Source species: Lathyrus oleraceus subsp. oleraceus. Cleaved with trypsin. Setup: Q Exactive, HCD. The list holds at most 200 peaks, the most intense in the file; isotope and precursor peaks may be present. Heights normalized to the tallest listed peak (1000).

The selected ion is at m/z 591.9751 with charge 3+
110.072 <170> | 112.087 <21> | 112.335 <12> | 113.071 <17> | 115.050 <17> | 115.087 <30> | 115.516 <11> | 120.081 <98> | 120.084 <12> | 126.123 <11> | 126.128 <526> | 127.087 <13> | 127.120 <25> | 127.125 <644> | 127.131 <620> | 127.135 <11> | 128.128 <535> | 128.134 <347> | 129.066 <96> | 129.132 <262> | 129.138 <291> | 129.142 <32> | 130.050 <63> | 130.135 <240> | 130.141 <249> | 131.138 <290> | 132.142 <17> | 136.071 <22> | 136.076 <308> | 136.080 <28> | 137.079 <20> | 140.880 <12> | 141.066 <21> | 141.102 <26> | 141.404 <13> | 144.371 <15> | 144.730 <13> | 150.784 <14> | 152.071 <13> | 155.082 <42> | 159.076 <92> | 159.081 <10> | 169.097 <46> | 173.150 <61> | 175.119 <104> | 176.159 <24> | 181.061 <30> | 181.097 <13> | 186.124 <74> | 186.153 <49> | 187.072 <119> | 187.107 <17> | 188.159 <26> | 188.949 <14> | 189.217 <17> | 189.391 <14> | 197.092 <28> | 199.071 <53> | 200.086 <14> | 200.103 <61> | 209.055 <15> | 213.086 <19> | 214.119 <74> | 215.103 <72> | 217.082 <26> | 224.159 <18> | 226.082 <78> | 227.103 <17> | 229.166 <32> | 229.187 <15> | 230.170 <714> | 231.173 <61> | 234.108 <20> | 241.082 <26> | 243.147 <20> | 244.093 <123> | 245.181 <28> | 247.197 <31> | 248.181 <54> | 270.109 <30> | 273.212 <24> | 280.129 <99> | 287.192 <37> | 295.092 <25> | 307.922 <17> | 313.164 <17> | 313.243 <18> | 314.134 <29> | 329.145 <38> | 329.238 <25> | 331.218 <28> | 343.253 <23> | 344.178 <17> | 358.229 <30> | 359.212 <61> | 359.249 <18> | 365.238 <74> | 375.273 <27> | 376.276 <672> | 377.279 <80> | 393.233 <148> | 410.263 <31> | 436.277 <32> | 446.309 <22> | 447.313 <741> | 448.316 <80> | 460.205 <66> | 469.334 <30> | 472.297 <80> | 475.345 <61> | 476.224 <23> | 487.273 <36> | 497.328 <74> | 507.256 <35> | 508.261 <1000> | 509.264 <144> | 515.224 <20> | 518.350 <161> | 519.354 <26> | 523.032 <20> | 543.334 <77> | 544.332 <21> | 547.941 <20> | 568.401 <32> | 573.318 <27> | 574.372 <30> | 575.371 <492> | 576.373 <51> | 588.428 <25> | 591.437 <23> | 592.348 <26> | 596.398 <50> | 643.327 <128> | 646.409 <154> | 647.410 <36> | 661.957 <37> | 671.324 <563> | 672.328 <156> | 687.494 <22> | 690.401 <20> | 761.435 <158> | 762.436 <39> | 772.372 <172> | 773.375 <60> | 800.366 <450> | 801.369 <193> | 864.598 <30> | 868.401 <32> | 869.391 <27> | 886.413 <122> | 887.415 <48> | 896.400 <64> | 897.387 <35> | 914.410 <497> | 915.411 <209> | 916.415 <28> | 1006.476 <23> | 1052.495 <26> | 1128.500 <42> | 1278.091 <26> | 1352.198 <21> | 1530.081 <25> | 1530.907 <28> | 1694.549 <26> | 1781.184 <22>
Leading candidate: (tmt)-YDYENVDAGAAK(tmt)
Confidence: 0.99
Alternative assignments: nothing close
Molecular formula: C73[13C]8H122N16[15N]2O26 | Calculated monoisotopic mass: 1772.8987 Da | Precursor error: +2.7 ppm | Explained intensity: 80% | Backbone bonds with an ion: 11 of 11 | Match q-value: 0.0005
Ions assigned: y1 (376.276) | y2 (447.313) | y2++ (224.159) | y3 (518.350) | y4 (575.371) | y5 (646.409) | y6 (761.435) | b1 (393.233) | b2 (508.261) | b3 (671.324) | b4 (800.366) | b5 (914.410) | b7 (1128.500) | y1-NH3 (359.249) | b5-H2O (896.400) | b5-NH3 (897.387) | a1 (365.238) | a3 (643.327) | a4 (772.372) | a5 (886.413) | int. AG (129.066) | int. DA-CO (159.076) | int. NV-CO (186.124) | int. DA (187.072) | int. VD-CO (187.107) | int. AGA (200.103) | int. NV (214.119) | int. VD (215.103) | int. EN-H2O (226.082) | int. EN (244.093) | int. NVD (329.145) | imm(Y) (136.076) | cleaved tag (230.170) | tag reporter (126.123) | tag reporter (126.128) | tag reporter (127.120) | tag reporter (127.125) | tag reporter (127.131) | tag reporter (127.135) | tag reporter (128.128) | tag reporter (128.134) | tag reporter (129.132) | tag reporter (129.138) | tag reporter (129.142) | tag reporter (130.135) | tag reporter (130.141) | tag reporter (131.138) | tag reporter M+1 (132.142) | imm(Y) M+1 (137.079) | cleaved tag M+1 (231.173) | y1 M+1 (377.279) | y2 M+1 (448.316) | b2 M+1 (509.264) | y3 M+1 (519.354) | y4 M+1 (576.373) | y5 M+1 (647.410) | b3 M+1 (672.328) | y6 M+1 (762.436) | a4 M+1 (773.375) | b4 M+1 (801.369) | a5 M+1 (887.415) | b5 M+1 (915.411) | b5 M+2 (916.415)